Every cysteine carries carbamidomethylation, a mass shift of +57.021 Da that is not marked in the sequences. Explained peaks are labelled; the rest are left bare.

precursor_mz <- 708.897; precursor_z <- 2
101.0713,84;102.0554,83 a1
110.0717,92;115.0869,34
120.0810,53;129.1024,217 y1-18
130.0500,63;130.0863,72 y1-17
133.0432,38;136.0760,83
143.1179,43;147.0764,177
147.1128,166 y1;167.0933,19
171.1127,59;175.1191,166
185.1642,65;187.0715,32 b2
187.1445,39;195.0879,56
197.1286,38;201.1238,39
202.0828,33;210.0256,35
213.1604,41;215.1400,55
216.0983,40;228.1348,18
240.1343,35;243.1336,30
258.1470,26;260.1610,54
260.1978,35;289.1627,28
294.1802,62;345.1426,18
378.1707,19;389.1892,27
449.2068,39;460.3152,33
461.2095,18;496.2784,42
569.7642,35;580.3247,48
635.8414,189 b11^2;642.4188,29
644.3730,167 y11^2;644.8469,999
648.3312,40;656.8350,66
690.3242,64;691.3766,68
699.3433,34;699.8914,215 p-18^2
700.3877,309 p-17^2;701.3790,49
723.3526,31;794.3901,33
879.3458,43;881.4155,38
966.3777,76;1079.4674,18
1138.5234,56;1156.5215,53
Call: EGIREETVSLRK, probability 0.90
Modified residues: none | Elemental formula: C59H105N19O21 | Bonds covered: 3 of 11 | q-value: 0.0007 | Source protein: Proteasome subunit beta type-1 (PSMB1, P20618) | Protein's organism: Homo sapiens | Precursor neutral mass: 1415.779 Da

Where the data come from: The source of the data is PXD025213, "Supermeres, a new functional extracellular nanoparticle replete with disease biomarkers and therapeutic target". The biological source of the sample is Homo sapiens. Protein digestion was performed with trypsin. Instrument: Q Exactive Plus, HCD.